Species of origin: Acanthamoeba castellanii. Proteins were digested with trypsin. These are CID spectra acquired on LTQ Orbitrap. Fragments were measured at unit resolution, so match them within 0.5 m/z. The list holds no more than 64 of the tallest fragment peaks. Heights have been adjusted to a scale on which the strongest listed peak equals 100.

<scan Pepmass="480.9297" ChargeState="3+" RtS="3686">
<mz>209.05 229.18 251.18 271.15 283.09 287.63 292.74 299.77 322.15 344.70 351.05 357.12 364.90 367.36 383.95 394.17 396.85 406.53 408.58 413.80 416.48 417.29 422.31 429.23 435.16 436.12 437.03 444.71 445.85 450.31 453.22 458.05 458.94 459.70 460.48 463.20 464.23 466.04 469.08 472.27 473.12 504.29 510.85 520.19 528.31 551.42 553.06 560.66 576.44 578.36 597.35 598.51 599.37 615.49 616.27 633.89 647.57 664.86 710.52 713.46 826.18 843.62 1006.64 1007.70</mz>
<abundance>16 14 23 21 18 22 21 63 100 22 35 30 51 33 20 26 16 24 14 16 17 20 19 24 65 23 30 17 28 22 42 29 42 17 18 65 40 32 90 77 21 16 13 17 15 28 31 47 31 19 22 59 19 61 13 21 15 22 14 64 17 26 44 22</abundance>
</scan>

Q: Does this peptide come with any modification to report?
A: The answer is no.

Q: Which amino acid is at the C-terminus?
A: R (arginine).

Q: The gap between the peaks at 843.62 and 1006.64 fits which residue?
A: The gap comes to 163.02. The residue that fits is tyrosine (Y), residue mass 163.06.

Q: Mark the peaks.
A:
- 322.15: y2
- 435.16: y3
- 598.51: y4
- 713.46: y5
- 615.49: b6
- 364.90: b7++
- 843.62: b8
- 422.31: b8++
- 1006.64: b9
- 560.66: b10++
- 633.89: b11++
- 417.29: y3-H2O
- 367.36: b4-H2O
- 710.52: b7-H2O
- 551.42: b10-H2O++
- 436.12: y3 M+1
- 599.37: y4 M+1
- 1007.70: b9 M+1

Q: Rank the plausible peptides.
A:
#1 LGTLTEIDYLFR 99%

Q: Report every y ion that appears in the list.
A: y2, y3, y4 and y5.